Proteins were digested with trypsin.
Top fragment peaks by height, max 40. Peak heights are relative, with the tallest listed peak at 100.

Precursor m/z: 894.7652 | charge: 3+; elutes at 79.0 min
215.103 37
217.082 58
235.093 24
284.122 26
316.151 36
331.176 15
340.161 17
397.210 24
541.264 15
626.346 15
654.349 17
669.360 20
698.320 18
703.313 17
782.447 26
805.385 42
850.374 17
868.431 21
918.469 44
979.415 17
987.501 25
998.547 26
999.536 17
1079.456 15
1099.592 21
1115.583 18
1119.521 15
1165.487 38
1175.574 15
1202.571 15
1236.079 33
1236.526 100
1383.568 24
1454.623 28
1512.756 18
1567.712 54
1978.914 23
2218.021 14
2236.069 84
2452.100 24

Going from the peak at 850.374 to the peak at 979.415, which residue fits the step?
Measured gap 129.041 versus residue mass 129.043: a match to glutamate (E).

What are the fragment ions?
235.093 [y2 +DT], 987.501 [y10], 1115.583 [y11 +K], 703.313 [b6], 850.374 [b7 +F], 979.415 [b8 +E], 1165.487 [b10 +DA], 1236.526 [b11 +A], 1383.568 [b12 +F], 1454.623 [b13 +A], 1567.712 [b14 +L], 1978.914 [b18], 2236.069 [b21 +ISG], 217.082 [y2-H2O], 316.151 [y3-H2O], 2218.021 [b21-H2O], 215.103 [int VD], 284.122 [int PGE], 397.210 [int PGEI], 541.264 [int PGEISG]

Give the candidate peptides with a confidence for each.
1. GEMQKEFEDAAFALKPGEISGIVDT | 0.90